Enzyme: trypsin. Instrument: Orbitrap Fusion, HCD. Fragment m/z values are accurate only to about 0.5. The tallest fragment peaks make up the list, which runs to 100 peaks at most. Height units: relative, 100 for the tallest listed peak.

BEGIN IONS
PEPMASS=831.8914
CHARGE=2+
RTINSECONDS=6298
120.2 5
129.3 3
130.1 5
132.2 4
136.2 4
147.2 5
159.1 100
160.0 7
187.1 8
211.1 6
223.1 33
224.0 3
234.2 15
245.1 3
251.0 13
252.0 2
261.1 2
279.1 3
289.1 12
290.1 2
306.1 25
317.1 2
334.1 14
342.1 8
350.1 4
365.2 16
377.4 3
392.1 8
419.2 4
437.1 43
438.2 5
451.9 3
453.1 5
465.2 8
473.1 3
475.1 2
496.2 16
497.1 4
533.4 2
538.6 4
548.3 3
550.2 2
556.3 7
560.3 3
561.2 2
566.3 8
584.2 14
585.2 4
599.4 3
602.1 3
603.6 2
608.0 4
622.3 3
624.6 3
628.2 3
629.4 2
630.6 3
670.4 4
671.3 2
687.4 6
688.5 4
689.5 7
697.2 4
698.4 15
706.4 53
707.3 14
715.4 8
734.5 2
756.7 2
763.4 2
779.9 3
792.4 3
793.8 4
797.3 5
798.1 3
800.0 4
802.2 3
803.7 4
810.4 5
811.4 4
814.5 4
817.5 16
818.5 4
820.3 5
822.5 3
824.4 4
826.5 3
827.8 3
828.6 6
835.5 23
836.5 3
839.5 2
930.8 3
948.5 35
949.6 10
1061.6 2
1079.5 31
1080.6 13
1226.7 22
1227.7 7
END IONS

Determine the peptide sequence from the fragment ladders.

The precursor ion at m/z 831.8914 carries charge 2+, so its neutral mass is 1661.768 Da.

In the y series, reading runs from the C-terminus and begins at water plus a proton (19.018):
y1 147.2: +128.2 = K/Q
y2 234.2: +87.0 = S
y3 365.2: +131.0 = M
y4 496.2: +131.0 = M
y6 706.4: +210.2 = a gap consistent with L/I + P
y7 835.5: +129.1 = E
y8 948.5: +113.0 = L/I
y9 1079.5: +131.0 = M
y10 1226.7: +147.2 = F
Step from the last y ion to MH+: 436.1 = a stretch of undetermined residues

Starting from a proton (1.007), the b series reads from the N-terminus:
b2 251.0: +250.0 = a gap consistent with H + L/I, or S + Y
b3 437.1: +186.1 = W
b4 584.2: +147.1 = F
b5 715.4: +131.2 = M

Together the steps give <gap 250.0>WFMLE<gap 210.2>MMS(K/Q), with each open stretch written as its mass. L is written for L/I.

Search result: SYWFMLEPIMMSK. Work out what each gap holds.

Gap 250.0 -> SY (250.095)
Gap 210.2 -> PI (210.137)
The whole peptide comes to 1661.766 Da, against 1661.768 measured.

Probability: 99%
Ion assignments:
imm F: 120.2
y1-NH3: 130.1
imm Y: 136.2
y1: 147.2
imm W: 159.1
a2: 223.1
y2: 234.2
b2: 251.0
y3: 365.2
b3-H2O: 419.2
b3: 437.1
b3 M+1: 438.2
y4: 496.2
y4 M+1: 497.1
a4: 556.3
b4-H2O: 566.3
b4: 584.2
b4 M+1: 585.2
a5: 687.4
b5-H2O: 697.2
y6: 706.4
y6 M+1: 707.3
b5: 715.4
b6-H2O: 810.4
y7-H2O: 817.5
y7: 835.5
y7 M+1: 836.5
y8: 948.5
y8 M+1: 949.6
y9-H2O: 1061.6
y9: 1079.5
y9 M+1: 1080.6
y10: 1226.7
y10 M+1: 1227.7